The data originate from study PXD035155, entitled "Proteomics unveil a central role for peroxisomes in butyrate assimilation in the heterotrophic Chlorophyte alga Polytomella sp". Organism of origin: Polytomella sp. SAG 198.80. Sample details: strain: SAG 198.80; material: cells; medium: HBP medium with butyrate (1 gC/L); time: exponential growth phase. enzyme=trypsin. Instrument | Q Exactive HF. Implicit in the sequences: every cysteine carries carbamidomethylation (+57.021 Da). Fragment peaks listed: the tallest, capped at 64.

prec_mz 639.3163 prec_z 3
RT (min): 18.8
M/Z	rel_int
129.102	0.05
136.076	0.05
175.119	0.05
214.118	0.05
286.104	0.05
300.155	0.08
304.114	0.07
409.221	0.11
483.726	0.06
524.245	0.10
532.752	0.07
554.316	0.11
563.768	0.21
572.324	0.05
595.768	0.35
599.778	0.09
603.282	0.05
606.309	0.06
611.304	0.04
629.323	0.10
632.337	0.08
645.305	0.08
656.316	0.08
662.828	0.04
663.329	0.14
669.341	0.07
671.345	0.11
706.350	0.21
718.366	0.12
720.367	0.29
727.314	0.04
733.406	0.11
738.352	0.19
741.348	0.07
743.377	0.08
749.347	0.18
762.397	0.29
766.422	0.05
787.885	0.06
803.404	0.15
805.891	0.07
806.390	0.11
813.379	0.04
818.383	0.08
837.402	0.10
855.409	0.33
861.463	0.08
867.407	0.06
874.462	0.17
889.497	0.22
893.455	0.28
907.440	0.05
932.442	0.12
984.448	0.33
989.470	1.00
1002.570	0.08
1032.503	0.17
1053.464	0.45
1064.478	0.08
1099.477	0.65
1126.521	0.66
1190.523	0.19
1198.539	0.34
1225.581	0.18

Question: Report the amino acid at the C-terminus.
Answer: Arginine, written R.

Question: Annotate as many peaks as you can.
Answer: 175.119: y1; 409.221: y3; 524.245: y4; 720.367: y6; 867.407: y7; 1053.464: y9; 1190.523: y10; 595.768: y10 2+; 645.305: y11 2+; 738.352: y13 2+; 787.885: y14 2+; 803.404: y7-CH4SO; 932.442: y8-CH4SO; 989.470: y9-CH4SO; 563.768: y10-CH4SO 2+; 706.350: y13-CH4SO 2+; 1032.503: b11-NH3; 136.076: imm(Y)

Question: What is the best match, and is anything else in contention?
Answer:
1. AGVNVSVVHGEM[Oxidation]PVDAYR (very strong)